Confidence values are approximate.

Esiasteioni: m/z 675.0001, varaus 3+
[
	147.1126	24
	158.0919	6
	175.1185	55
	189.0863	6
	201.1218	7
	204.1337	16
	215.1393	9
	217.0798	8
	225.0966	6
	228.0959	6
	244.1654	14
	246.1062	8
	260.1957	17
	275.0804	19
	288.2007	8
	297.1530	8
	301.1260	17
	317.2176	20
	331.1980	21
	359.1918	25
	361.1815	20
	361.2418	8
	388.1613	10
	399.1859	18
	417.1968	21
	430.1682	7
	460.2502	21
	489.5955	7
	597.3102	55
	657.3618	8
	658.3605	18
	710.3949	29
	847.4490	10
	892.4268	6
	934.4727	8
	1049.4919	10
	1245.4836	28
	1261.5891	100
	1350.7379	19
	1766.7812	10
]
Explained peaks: [(1261.59, "y11"), (175.12, "y1"), (597.31, "y5"), (710.39, "y6"), (460.25, "y4"), (361.18, "y3"), (1766.78, "y16"), (847.45, "y7"), (217.08, "internal TD"), (934.47, "y8"), (158.09, "y1-17"), (189.09, "internal TS"), (225.10, "internal SH")]
Peptide matches:
1. KKTDTSTPDDSHLHVGER | 0.99
Chemical formula: C83H135N27O32; Calculated monoisotopic mass: 2021.9766 Da; Mass error: +0.9 ppm; Intensity explained: 47%; Taxon: Schistosoma mansoni

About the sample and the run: Species sampled: Schistosoma mansoni. Sample details: material: male head; time: adult, 45 days after mouse infection; sex: male. Digestion: trypsin.